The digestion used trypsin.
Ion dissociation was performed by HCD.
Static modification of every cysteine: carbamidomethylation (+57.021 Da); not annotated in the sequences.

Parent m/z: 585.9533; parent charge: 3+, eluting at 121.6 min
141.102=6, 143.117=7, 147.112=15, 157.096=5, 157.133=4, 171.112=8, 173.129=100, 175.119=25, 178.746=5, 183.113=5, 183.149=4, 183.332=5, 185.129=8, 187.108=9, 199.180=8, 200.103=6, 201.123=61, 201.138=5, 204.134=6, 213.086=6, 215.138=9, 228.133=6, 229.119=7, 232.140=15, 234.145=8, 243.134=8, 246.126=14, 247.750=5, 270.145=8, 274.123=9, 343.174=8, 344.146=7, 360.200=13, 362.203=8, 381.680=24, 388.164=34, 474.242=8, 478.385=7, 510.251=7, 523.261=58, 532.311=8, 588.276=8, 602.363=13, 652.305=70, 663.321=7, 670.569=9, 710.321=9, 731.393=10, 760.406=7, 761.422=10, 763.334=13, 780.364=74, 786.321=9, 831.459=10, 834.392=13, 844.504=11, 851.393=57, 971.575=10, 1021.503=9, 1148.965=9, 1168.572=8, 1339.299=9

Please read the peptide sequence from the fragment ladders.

Neutral mass 1754.838 Da (precursor m/z 585.9533, 3+).

y-ion ladder, read starting at the C-terminus, from H2O plus a proton (19.018):
y1 175.119: +156.101 = R
y2 232.140: +57.021 = G
y3 360.200: +128.060 = Q
y4 523.261: +163.061 = Y
y5 652.305: +129.044 = E
y6 780.364: +128.059 = Q
y7 851.393: +71.029 = A
y9 1021.503: +170.110 = a gap (could be A + V, or G + L/I, in either order)
y10 1168.572: +147.069 = F
Mass difference, last y ion to MH+: 587.27 = residues left unassigned

From a start of one proton (1.007), the b ions read from the N-terminal end:
b2 201.123: +200.116 = a gap (could be L/I + S, or T + V, in either order)
b4 474.242: +273.119 = a gap (could be C(+57.02) + L/I, or S + W, in either order)
b5 588.276: +114.034 = N

These singly charged ions give only part of the sequence: [gap 200.116][gap 273.119]NF[gap 170.110]AQEYQGR.

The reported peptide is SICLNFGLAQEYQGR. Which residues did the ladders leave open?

SI weighs 200.116, for the gap of 200.116.
C(+57.02)L weighs 273.115, for the gap of 273.119.
GL weighs 170.106, for the gap of 170.110.
Whole peptide: calculated 1754.841 Da, measured 1754.838.

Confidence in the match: confident, 99%
Interpreted peaks:
- 143.12: GL-CO internal
- 157.13: LA-CO internal
- 171.11: GL internal
- 173.13: a2
- 175.12: y1
- 183.11: b2-H2O
- 185.13: LA internal
- 200.10: AQ internal
- 201.12: b2
- 228.13: LN internal
- 232.14: y2
- 246.13: IC-CO internal
- 274.12: IC internal
- 343.17: y3-NH3
- 360.20: y3
- 381.68: y6-H2O 2+
- 388.16: CLN internal
- 474.24: b4
- 523.26: y4
- 588.28: b5
- 652.31: y5
- 763.33: y6-NH3
- 780.36: y6
- 851.39: y7
- 1021.50: y9
- 1168.57: y10